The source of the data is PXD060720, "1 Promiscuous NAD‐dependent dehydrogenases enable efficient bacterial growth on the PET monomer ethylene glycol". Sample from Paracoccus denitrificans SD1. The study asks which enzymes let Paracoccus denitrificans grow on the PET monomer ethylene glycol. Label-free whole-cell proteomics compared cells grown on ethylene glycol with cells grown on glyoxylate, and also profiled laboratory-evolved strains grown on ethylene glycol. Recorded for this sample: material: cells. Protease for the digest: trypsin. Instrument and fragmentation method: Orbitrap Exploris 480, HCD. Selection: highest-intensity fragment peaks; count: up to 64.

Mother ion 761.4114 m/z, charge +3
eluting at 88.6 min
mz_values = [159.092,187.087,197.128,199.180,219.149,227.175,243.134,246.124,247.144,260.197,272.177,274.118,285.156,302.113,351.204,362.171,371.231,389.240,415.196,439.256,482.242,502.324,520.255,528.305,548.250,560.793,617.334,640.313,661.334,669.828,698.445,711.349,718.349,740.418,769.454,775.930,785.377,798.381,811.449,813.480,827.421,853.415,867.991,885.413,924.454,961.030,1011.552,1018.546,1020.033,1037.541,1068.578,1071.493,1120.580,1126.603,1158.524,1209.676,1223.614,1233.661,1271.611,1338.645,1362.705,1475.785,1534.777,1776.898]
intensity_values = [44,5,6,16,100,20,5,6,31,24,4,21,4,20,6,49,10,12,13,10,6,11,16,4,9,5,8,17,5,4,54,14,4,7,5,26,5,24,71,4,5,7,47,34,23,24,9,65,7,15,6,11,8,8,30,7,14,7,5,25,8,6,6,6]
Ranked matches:
1) FVDWLAANRPEAVDPVIEIK 0.99
Mods: none; Chemical formula: C106H164N26O30; Matched intensity: 64%; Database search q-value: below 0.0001; Source protein: Phenylalanine--tRNA ligase beta subunit (pheT, A1B4B0); Position in protein: 146-165; Precursor neutral mass: 2281.212 Da
Explained peaks:
imm W: 159.092
internal PV: 197.128
a2: 219.149
internal IE: 243.134
b2: 247.144
y2: 260.197
internal DW-CO: 274.118
internal DW: 302.113
b3: 362.171
y3-H2O: 371.231
y3: 389.240
internal DWL: 415.196
internal PVIE: 439.256
y4: 502.324
a4: 520.255
b4: 548.250
b5: 661.334
y6: 698.445
y13²⁺: 740.418
y14²⁺: 775.930
y15²⁺: 811.449
y7: 813.480
y16²⁺: 867.991
y17²⁺: 961.030
y18²⁺: 1018.546
y11: 1209.676
Likely co-fragmented peptide: ILISDVQGNAISWSSAGTMGFK (3+), giving b2 227.175, y3 351.204, y4 482.242, y6 640.313, y7 711.349, y8 798.381, y9 885.413, b10 1011.552, y10 1071.493, y11 1158.524, y12 1271.611